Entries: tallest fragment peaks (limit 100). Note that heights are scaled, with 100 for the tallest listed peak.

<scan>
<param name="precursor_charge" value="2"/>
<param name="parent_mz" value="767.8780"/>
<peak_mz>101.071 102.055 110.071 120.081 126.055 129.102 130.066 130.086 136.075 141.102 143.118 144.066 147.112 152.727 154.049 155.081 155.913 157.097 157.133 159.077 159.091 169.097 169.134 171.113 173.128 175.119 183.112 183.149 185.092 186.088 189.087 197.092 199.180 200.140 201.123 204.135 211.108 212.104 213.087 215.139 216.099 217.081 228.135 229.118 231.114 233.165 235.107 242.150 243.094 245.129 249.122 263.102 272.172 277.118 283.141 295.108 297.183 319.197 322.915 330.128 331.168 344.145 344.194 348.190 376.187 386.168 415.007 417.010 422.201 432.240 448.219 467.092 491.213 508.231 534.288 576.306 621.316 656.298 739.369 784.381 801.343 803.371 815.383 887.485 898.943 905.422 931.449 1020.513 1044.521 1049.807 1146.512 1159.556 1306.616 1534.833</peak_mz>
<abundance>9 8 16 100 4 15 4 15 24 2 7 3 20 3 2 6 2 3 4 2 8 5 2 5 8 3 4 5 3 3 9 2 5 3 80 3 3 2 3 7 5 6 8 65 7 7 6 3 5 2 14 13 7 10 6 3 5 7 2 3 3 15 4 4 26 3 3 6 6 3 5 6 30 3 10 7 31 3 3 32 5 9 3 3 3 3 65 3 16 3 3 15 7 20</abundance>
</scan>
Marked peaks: y1 +K = 147.112 | y3 +TA = 319.197 | y6 +GGT = 534.288 | y7 +S = 621.316 | y8 +Y = 784.381 | y9 +F = 931.449 | y10 +I = 1044.521 | y11 +D = 1159.556 | y12 +F = 1306.616 | b2 +DL = 229.118 | b3 +F = 376.187 | b4 +D = 491.213 | y1-H2O = 129.102 | y1-NH3 = 130.086 | y2-H2O = 200.140 | b2-H2O = 211.108 | a2 = 201.123 | a3 = 348.190 | internal GT = 159.077 | internal GGT = 216.099 | internal FD-CO = 235.107 | internal FD = 263.102 | Imm-F = 120.081 | Imm-Y = 136.075
Assignment: DLFDIFYSGGTTAK - high, 99%
Modifications: none
Elemental formula: C71H103N15O23
Calculated mass: 1533.7351 Da
Precursor error: +4.1 ppm
Cleavages seen: 9 of 13
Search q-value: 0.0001
Source protein: Zinc finger protein 318 isoform X1 (znf318, A0AC58H3P5)
Taxon: Danio rerio
Observed mass: 1533.741 Da

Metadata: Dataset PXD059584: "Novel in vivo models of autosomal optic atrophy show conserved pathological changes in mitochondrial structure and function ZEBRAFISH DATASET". The origin of the sample is Danio rerio. The peptides result from digestion with trypsin. Instrument for these spectra: Q Exactive. Fragment m/z values are singly charged equivalents where a charge could be assigned, and as recorded otherwise.